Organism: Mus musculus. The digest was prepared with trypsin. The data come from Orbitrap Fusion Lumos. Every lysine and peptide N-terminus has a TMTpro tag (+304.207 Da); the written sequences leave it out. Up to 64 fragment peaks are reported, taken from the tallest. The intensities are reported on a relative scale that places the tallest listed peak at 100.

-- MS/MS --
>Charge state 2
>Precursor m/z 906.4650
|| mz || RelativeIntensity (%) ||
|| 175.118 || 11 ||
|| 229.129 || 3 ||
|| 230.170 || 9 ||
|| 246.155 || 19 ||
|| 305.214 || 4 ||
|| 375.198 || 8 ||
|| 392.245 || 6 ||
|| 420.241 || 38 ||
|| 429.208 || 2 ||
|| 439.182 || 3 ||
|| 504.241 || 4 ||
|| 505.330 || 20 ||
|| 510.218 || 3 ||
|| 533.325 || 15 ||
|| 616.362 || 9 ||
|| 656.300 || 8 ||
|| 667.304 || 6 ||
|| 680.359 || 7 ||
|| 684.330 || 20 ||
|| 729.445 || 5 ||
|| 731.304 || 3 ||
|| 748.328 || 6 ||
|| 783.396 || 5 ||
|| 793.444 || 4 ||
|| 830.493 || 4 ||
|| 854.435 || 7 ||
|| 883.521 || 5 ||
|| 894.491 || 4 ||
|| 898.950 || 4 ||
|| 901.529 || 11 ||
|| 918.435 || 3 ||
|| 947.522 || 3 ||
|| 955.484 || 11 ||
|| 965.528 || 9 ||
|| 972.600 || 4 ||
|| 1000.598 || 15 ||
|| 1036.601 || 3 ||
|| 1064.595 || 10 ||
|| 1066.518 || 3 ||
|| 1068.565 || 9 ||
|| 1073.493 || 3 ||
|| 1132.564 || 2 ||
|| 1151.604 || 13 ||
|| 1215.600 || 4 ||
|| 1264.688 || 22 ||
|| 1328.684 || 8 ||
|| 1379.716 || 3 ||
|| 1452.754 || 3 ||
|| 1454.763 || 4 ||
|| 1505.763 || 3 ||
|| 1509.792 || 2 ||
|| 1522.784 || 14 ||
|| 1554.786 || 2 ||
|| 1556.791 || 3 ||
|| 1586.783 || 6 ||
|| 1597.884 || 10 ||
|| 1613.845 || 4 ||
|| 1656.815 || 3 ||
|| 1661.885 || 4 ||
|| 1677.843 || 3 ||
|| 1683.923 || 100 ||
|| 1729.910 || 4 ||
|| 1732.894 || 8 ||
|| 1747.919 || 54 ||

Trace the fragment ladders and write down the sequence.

A neutral mass of 1810.915 Da follows from the precursor at m/z 906.4650 with charge 2+.

For the y series, read from the C-terminus and start from water plus a proton (19.018):
y1 175.118: +156.100 = R
y2 246.155: +71.037 = A
y3 375.198: +129.043 = E
y4 504.241: +129.043 = E
y6 748.328: +244.087 = possibly D + E, or M(+15.99) + P
y8 918.435: +170.107 = possibly A + V, or G + L/I
y10 1132.564: +214.129 = possibly L/I + T
From the last y ion up to MH+: 679.36 = a stretch that the mass alone does not identify

b series read N-terminus first; origin at a proton (1.007):
b1 420.241: +419.234 = D with the terminal +304.21
b2 533.325: +113.084 = L/I
b3 680.359: +147.034 = M(+15.99)
b4 793.444: +113.085 = L/I
b5 894.491: +101.047 = T
b6 965.528: +71.037 = A
b7 1064.595: +99.067 = V

So far the sequence reads DLM[+15.9949]LTAV[244.087]EEAR, with masses in place of the unread parts. Any L could be I.

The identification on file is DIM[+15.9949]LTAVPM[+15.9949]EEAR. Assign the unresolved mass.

- PM[+15.9949]: calculated 244.088, observed 244.087
Whole peptide: calculated 1810.913 Da, measured 1810.915.

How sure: 0.99
Interpreted peaks: 420.241 b(1), 505.330 a(2), 684.330 y(6)-64, 246.155 y(2), 533.325 b(2), 1000.598 b(7)-64, 175.118 y(1), 901.529 b(6)-64, 955.484 y(9)-64, 1064.595 b(7), 1068.565 y(10)-64, 616.362 b(3)-64, 965.528 b(6), 375.198 y(3), 1328.684 y(12)-64, 854.435 y(8)-64, 680.359 b(3), 392.245 a(1), 748.328 y(6), 783.396 y(7)-64, 729.445 b(4)-64, 504.241 y(4), 305.214 tag ion, 894.491 b(5), 830.493 b(5)-64, 1215.600 y(11)-64, 793.444 b(4), 918.435 y(8), 731.304 y(6)-17, 1036.601 a(7), 947.522 b(6)-18, 229.129 y(2)-17, 1132.564 y(10)